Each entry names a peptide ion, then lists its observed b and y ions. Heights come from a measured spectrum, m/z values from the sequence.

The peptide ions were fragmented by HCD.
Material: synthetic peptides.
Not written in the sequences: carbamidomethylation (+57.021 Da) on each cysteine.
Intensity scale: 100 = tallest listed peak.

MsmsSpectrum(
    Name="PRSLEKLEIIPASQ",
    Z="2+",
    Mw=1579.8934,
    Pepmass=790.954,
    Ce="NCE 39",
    productMz=[234.108,953.541,402.198,147.076,583.320,1066.625,711.415,477.274,1179.710,412.753,305.146,254.161,824.499,533.816,454.277,515.282,341.193,1347.799,590.358],
    abundance=[100,86,83,47,40,39,25,24,23,18,14,13,13,12,10,6,5,2,1],
    label=["y2","b8","y4","y1","b5","b9","b6","b8^2","b10","b7^2","y3","b2","b7","b9^2","b4","y5","b3","b12","b10^2"]
)

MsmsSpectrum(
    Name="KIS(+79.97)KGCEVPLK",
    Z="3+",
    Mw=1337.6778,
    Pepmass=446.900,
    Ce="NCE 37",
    productMz=[357.250,147.113,260.197,242.186,802.413,456.318,585.361,745.391,179.128,297.654,377.669,594.301,930.508,982.443],
    abundance=[100,96,34,25,22,15,5,5,4,3,1,1,1,1],
    label=["y3","y1","y2","b2","y7","y4","y5","y6","y3^2","b5^2","b6^2","b5","y8","b8"]
)

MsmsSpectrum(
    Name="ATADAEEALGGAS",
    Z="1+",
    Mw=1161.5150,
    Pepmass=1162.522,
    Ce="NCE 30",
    productMz=[759.316,688.278,559.236,359.156,430.193,173.092,872.400,404.214],
    abundance=[100,91,57,49,37,22,21,17],
    label=["b8","b7","b6","b4","b5","b2","b9","y5"]
)

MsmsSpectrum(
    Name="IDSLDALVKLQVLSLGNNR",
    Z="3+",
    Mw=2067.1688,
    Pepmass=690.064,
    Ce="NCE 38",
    productMz=[660.342,773.426,1113.637,229.118,1000.553,872.495,1241.732,316.150,460.226,573.310,621.370,1340.801,175.119,615.298,820.478,403.205,670.904,762.965,1068.630,728.383,877.020,978.050,1196.688,1453.885,289.162,827.451,920.536,955.546,544.261,727.446,1524.922,1639.949],
    abundance=[100,83,79,73,72,57,57,54,52,35,24,21,17,16,10,7,6,6,6,5,5,5,5,5,4,4,4,4,3,3,2,1],
    label=["y6","y7","y10","b2","y9","y8","y11","b3","y4","y5","y11^2","y12","y1","b6","y15^2","y3","y12^2","y14^2","b10","b7","y16^2","y18^2","b11","y13","y2","b8","y17^2","b9","b5","y13^2","y14","y15"]
)